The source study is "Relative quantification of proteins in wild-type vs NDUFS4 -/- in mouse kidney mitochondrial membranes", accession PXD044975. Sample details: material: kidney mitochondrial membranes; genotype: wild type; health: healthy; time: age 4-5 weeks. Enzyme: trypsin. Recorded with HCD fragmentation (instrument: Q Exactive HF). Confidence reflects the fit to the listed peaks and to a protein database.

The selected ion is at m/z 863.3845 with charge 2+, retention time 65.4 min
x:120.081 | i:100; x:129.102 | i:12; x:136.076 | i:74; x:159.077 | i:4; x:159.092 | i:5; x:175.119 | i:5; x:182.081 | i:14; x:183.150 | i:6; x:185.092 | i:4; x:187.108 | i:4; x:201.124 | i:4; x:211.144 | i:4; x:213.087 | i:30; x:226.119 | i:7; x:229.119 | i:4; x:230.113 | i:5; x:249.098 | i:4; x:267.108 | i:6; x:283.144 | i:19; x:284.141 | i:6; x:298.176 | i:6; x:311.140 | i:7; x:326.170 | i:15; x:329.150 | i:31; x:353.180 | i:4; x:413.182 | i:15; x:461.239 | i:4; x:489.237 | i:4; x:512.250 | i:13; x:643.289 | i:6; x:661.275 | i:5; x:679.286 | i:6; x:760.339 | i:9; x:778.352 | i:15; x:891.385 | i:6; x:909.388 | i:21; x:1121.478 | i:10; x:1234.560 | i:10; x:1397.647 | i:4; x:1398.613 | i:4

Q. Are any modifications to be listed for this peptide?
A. No reportable modification.

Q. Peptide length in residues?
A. It contains 13 residues.

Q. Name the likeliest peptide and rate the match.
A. EHPWEVMPDLYFY
Match confidence: 0.99
Alternative assignments: none found

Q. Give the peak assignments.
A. {"120.081": "F immonium", "136.076": "Y immonium", "159.092": "W immonium", "182.081": "y1", "185.092": "int. PD-CO", "201.124": "int. EV-CO", "213.087": "int. PD", "229.119": "int. EV", "249.098": "b2-H2O", "267.108": "b2", "284.141": "int. PW", "311.140": "y2-H2O", "326.170": "int. PDL", "329.150": "y2", "413.182": "int. PWE", "489.237": "int. PDLY", "512.250": "int. PWEV", "643.289": "int. PWEVM", "661.275": "b5-H2O", "679.286": "b5", "760.339": "b6-H2O", "778.352": "b6", "891.385": "b7-H2O", "909.388": "b7", "1121.478": "b9", "1234.560": "b10"}

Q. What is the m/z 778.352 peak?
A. The peak at m/z 778.352 is b6: the first 6 residues (EHPWEV), charge 1+.

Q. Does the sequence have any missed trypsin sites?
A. None present.

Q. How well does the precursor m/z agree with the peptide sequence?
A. Error 0.0 ppm vs. calculated m/z 863.3845.